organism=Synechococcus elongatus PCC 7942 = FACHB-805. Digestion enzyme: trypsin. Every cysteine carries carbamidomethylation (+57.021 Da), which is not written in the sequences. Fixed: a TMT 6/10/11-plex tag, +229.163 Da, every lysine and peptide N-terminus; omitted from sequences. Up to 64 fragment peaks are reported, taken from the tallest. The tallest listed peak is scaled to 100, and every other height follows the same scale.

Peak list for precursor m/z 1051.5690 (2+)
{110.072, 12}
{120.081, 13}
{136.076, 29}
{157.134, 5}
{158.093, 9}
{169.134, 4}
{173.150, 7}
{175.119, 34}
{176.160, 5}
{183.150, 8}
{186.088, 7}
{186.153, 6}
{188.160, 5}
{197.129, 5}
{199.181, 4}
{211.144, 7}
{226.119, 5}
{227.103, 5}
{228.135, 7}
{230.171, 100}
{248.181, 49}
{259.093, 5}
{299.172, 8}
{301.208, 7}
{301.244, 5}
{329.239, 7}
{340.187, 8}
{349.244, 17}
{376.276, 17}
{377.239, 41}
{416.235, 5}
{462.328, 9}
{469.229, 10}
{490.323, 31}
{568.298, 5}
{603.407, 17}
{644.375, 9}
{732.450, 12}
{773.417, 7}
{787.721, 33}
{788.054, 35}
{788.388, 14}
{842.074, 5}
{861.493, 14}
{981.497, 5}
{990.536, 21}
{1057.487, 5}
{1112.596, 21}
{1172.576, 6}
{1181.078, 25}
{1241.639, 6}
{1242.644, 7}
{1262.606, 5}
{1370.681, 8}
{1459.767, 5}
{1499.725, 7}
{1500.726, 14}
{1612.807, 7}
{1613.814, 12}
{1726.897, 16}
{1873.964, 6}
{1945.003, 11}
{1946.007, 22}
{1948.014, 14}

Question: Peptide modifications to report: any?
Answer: Nope.

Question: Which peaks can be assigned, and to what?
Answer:
- 175.119: y1 +R
- 644.375: y5
- 773.417: y6 +E
- 1112.596: y9 +PLE
- 1241.639: y10 +E
- 1370.681: y11 +E
- 1499.725: y12 +E
- 1612.807: y13 +L
- 377.239: b1 +F
- 490.323: b2 +L
- 603.407: b3 +L
- 732.450: b4 +E
- 861.493: b5 +E
- 990.536: b6 +E
- 158.093: y1-NH3
- 349.244: a1
- 462.328: a2
- 340.187: int. EPL
- 469.229: int. EEPL
- 568.298: int. PLEEV
- 120.081: immonium F
- 230.171: tag ion
- 1242.644: y10 M+1
- 1613.814: y13 M+1

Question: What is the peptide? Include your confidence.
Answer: FLLEEEPLEEVLQER, 99%

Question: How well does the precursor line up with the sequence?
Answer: theoretical_mz=1051.5646; error=+4.2 ppm.

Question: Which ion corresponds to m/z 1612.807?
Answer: At m/z 1612.807: y13, corresponding to the last 13 residues (LEEEPLEEVLQER), charge 1+.

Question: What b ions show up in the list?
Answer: b1, b2, b3, b4, b5 and b6.